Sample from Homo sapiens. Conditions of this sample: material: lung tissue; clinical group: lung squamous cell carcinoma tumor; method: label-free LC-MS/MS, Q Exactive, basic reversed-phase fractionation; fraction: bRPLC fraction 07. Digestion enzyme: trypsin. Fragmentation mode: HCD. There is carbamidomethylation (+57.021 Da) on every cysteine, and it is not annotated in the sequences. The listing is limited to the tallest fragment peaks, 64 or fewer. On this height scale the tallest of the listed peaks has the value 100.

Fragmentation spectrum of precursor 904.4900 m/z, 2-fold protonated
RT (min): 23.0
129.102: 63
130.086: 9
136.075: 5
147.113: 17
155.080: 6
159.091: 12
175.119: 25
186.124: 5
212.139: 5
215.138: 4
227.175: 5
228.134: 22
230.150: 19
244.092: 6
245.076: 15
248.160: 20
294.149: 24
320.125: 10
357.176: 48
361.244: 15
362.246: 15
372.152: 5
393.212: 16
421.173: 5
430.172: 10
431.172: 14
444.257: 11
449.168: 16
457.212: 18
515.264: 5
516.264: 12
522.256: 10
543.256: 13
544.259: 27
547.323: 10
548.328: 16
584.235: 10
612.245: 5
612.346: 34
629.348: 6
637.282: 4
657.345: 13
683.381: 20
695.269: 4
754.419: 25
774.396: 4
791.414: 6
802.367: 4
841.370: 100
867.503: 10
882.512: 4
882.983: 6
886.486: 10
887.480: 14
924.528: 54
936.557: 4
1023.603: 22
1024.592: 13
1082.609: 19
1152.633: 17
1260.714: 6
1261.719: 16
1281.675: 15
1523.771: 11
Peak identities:
y1 175.12
y4 444.26
y6 612.35
y7 683.38
y8 754.42
y9 867.50
y10 924.53
y11 1023.60
y12 1152.63
y13 1281.68
y15 1523.77
NQE internal 372.15
Candidates:
* [Carbamyl]-KINQEEVGLAAPAPTAR (confidence 99%)
Modifications: carbamylation on the N-terminus
Monoisotopic mass: 1806.9588 Da
Explained intensity: 25%
Precursor neutral mass: 1806.965 Da